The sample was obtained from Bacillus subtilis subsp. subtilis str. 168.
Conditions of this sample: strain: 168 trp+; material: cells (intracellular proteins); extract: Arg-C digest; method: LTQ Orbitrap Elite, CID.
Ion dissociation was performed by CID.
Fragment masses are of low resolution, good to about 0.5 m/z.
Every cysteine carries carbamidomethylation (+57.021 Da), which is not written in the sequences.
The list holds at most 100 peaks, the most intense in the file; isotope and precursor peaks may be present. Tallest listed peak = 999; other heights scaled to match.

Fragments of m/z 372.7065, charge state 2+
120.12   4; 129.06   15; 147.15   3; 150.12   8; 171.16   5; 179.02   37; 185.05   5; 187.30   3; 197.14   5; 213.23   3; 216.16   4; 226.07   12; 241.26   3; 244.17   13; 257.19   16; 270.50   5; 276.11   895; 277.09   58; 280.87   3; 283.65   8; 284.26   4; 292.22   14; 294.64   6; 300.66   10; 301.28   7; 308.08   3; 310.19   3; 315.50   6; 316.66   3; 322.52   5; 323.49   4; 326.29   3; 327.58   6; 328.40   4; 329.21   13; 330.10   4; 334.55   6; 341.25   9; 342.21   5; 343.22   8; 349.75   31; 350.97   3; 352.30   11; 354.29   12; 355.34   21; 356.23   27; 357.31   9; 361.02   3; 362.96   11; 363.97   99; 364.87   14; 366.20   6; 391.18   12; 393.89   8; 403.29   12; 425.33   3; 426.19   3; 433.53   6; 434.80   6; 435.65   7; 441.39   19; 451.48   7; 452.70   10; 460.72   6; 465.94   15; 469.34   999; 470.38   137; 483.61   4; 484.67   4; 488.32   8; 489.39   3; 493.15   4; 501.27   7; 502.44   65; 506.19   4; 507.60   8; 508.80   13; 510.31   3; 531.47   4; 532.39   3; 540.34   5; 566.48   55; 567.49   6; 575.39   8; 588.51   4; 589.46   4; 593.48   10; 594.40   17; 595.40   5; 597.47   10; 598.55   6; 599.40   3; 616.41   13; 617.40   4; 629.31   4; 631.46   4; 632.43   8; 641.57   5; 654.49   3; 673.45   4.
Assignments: y1 (179.02); y2 (276.11); b5 (469.34); b6 (566.48); precursor-H2O²⁺ (363.97); b5 iso1 (470.38); b6 iso1 (567.49)
Possible identities: {"AGKLVPC": "fairly confident"}
Mods: only the fixed ones
Molecular formula: C32H57N9O9S
Precursor mass error: -2.1 ppm
Matched intensity: 74%
Backbone bonds with an ion: 2 of 6
Protein match: DUF4352 domain-containing protein (B4122_4389, A0AAP1H6A8)
Neutral mass: 743.398 Da
Cleavage: one end was not made by the enzyme
Order taken from the database: A1-V5